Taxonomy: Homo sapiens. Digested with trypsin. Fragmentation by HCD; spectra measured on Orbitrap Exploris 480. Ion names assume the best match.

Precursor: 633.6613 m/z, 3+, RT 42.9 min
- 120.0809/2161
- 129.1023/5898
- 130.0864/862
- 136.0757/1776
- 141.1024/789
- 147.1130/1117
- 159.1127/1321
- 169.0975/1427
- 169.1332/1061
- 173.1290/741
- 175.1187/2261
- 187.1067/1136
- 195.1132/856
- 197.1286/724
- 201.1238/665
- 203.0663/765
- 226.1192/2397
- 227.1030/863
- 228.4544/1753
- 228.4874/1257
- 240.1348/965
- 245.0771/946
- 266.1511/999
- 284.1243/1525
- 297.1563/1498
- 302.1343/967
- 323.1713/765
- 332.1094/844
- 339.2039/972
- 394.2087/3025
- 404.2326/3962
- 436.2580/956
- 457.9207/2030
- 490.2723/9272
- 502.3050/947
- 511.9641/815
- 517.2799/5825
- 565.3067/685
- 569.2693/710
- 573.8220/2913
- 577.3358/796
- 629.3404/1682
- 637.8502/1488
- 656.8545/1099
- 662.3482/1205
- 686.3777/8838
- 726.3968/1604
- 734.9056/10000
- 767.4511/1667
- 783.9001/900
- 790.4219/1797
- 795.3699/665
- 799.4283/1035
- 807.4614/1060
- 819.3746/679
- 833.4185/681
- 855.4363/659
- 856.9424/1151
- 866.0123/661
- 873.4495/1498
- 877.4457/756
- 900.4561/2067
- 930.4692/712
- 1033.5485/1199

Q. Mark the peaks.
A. 159.1127 is a2; 169.0975 is b2-18; 175.1187 is y1; 187.1067 is b2; 195.1132 is internal PP; 203.0663 is internal SD; 226.1192 is internal PQ; 227.1030 is internal EP; 245.0771 is internal DE; 284.1243 is b3-18; 302.1343 is b3; 323.1713 is internal PPQ; 332.1094 is internal SDE; 339.2039 is internal PQL; 404.2326 is y7^2; 436.2580 is internal PPQL; 517.2799 is y9^2; 565.3067 is y10-17^2; 573.8220 is y10^2; 629.3404 is y11-17^2; 637.8502 is y11^2; 662.3482 is internal PPQLPE; 686.3777 is y12^2; 726.3968 is y13-17^2; 734.9056 is y13^2; 790.4219 is y7-17; 799.4283 is y14^2; 807.4614 is y7; 856.9424 is y15^2; 900.4561 is y16^2; 1033.5485 is y9

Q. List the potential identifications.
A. VSDEPPQLPEPQPRPGR 99%

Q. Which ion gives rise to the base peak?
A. Peak at m/z 734.9056, assigned y13^2: the last 13 residues (PPQLPEPQPRPGR), charge 2+.

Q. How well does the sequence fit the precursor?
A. Calc. m/z 633.6622, error -1.3 ppm.

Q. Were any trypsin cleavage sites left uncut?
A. No missed cleavages.